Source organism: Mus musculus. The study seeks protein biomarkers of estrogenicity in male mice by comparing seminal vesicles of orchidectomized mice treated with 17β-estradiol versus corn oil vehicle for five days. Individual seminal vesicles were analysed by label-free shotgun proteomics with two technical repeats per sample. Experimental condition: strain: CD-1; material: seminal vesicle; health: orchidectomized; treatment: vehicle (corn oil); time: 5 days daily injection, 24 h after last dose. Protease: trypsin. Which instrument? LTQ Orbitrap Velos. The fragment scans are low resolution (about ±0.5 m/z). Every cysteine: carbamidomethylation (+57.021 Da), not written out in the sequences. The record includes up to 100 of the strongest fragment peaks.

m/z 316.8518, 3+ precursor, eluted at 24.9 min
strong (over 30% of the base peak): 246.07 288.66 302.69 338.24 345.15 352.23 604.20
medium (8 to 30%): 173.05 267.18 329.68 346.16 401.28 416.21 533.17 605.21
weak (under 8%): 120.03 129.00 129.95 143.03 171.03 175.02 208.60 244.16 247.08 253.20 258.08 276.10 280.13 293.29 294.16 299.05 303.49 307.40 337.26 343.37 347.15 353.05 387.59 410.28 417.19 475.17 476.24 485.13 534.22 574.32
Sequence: AWFKAVAR
Reliability: 70%
Competing matches: TKRM[Oxidation]AVAR - 25%
Annotation (first sequence): 302.69: b5++, 246.07: y2+, 345.15: y3+, 352.23: b6++, 604.20: b5+, 173.05: y3++, 267.18: b4++, 416.21: y4+, 605.21: b5+ iso1, 533.17: b4+, 208.60: y4++, 258.08: b2+, 120.03: imm. F, 534.22: b4+ iso1, 175.02: y1+, 417.19: y4+ iso1